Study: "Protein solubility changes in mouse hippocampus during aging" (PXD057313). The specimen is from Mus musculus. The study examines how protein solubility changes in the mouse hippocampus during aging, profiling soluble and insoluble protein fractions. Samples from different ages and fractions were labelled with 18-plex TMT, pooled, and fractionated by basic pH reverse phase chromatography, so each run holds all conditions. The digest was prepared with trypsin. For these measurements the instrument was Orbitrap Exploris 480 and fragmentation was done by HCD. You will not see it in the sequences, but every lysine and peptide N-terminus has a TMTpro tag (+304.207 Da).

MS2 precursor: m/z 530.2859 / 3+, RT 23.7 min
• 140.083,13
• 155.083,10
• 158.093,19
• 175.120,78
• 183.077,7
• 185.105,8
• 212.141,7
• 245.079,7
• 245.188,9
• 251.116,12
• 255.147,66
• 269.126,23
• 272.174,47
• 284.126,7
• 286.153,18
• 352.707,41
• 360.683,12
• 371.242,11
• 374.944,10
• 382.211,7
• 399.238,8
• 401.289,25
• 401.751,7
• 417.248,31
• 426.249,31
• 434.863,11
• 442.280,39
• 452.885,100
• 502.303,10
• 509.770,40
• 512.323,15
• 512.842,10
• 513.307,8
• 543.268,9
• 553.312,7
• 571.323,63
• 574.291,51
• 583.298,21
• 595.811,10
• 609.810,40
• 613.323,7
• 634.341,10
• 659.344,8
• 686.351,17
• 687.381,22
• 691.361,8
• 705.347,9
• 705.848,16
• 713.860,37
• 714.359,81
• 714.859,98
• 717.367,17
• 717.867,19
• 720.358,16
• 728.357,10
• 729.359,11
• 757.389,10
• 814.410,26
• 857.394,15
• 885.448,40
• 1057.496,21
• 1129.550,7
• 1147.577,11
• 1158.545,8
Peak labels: 175.120 = y1, 272.174 = y2, 371.242 = y3, 442.280 = y4, 571.323 = y5, 686.351 = y6, 757.389 = y7, 814.410 = y8, 885.448 = y9, 1057.496 = y11, 352.707 = b4(2+), 509.770 = b8(2+), 1147.577 = b9, 574.291 = b9(2+), 609.810 = b10(2+), 659.344 = b11(2+), 158.093 = y1-NH3, 255.147 = y2-NH3, 553.312 = y5-H2O, 687.381 = b4-NH3, 245.079 = internal DE
ID: ARGDAGADEAVPR
Chance of being right: 99%
Elemental formula: C59[13C]7H110N20[15N]2O23; Share of listed intensity explained: 45%; Bond coverage: 10 of 12; Source protein: DOMON domain-containing protein FRRS1L (Frrs1l, B1AXV0); Protein positions: 46-58; Organism: Mus musculus